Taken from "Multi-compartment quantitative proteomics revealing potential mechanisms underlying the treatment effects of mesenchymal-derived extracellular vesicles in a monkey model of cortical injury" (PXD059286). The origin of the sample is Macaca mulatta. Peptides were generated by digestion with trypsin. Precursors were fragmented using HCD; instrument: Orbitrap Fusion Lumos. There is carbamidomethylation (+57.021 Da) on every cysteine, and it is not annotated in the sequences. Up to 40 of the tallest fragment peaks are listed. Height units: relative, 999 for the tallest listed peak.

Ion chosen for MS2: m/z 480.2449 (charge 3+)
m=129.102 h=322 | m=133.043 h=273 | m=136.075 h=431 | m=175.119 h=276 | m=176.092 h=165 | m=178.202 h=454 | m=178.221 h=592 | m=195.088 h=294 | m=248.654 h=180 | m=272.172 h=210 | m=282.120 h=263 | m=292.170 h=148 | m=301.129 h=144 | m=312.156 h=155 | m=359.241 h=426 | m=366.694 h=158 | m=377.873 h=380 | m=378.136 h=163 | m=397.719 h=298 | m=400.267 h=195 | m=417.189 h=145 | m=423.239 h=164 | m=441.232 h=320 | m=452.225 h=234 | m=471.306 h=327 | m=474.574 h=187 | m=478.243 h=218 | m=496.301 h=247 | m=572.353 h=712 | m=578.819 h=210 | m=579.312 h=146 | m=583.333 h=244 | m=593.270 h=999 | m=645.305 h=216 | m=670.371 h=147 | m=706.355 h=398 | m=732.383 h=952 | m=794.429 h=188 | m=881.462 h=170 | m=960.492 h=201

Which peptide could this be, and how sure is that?
  SGYHLSPNSHALR, 0.98

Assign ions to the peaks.
immonium Y: 136.08
y1: 175.12
y4^2+: 248.65
y5^2+: 292.17
y3: 359.24
y10^3+: 377.87
y7^2+: 397.72
y8^2+: 441.23
parent-17^3+: 474.57
y4: 496.30
y5: 583.33
b6: 645.31
y7: 794.43
y8: 881.46